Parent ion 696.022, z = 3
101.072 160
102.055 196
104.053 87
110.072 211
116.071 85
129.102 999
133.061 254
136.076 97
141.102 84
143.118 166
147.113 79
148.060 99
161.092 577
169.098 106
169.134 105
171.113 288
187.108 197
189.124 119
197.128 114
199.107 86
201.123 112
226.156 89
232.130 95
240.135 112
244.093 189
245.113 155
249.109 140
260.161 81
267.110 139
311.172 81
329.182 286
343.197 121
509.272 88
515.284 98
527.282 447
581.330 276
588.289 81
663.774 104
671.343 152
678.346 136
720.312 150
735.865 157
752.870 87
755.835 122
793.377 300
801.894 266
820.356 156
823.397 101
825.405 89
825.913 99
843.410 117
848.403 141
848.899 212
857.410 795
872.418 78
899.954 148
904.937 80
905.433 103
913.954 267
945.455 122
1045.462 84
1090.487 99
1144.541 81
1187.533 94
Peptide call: KAEPTPGKM[+15.9949]QGSLEDQIVAA - favoured, 80%; or KAEPTP[+15.9949]GKMQGSLEDQIVAA - outside chance, 5%
Identified fragments (best match): imm Q = 101.072, imm E = 102.055, imm M = 104.053, y(2) = 161.092, y(3) = 260.161, b(3)-H2O = 311.172, b(3) = 329.182, b(5)-H2O = 509.272, b(5) = 527.282, b(13)^2 = 671.343, b(14)^2 = 735.865, b(15)^2 = 793.377, b(16)-H2O^2 = 848.403, b(16)-NH3^2 = 848.899, b(16)^2 = 857.410, b(17)-NH3^2 = 905.433, b(17)^2 = 913.954

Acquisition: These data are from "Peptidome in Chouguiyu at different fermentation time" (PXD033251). Sample species: Siniperca chuatsi. Experimental condition: material: fermented fish (Chouguiyu); treatment: spontaneous fermentation; time: 8 days fermentation; extract: peptide extract (0.01 M HCl, ethanol deproteinised). Digestion enzyme: none used. Instrument: Q Exactive HF, HCD.